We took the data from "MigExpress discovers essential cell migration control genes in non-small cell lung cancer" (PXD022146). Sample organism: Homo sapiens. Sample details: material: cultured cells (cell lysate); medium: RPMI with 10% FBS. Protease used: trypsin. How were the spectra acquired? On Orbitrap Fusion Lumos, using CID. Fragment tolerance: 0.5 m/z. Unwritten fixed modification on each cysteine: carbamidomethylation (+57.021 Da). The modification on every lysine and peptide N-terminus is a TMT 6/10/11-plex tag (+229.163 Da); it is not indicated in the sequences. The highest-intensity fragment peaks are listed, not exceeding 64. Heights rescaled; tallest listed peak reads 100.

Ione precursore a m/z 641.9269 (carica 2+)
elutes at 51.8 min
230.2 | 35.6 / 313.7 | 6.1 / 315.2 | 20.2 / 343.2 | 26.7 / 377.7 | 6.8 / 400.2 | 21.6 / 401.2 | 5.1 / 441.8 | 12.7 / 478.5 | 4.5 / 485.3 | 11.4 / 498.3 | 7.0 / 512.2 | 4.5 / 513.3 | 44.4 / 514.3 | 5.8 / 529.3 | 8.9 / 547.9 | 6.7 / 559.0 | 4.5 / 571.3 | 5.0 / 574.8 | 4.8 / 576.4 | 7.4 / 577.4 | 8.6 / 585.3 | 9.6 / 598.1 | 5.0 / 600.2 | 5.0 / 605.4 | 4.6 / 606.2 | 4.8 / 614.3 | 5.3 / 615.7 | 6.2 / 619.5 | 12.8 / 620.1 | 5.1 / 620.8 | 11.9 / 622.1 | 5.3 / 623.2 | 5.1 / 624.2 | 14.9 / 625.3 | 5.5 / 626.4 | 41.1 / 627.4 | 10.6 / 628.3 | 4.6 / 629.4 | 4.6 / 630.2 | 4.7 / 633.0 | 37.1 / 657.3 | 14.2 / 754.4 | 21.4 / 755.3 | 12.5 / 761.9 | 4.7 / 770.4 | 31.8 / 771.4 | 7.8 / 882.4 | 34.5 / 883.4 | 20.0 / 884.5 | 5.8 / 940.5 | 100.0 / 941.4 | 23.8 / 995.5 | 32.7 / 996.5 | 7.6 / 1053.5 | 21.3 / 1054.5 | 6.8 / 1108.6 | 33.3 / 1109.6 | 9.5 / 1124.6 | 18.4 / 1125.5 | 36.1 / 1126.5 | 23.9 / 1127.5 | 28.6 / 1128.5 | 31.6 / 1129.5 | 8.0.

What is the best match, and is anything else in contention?
IGILQQLLR (0.99)

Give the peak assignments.
401.2: y3, 529.3: y4, 657.3: y5, 770.4: y6, 940.5: y8, 343.2: b1, 400.2: b2, 513.3: b3, 626.4: b4, 754.4: b5, 882.4: b6, 995.5: b7, 1108.6: b8, 512.2: y4-NH3, 315.2: a1, 485.3: a3, 633.0: precursor-H2O++, 514.3: b3 isotope, 627.4: b4 isotope, 755.3: b5 isotope, 771.4: y6 isotope, 941.4: y8 isotope, 996.5: b7 isotope, 1109.6: b8 isotope

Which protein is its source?
Tastin (TROAP, Q12815), residues 435 to 443.

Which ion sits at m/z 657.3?
The ion observed at m/z 657.3 is y5. It represents the last 5 residues (QQLLR), charge 1+.

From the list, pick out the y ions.
y3, y4, y5, y6 and y8.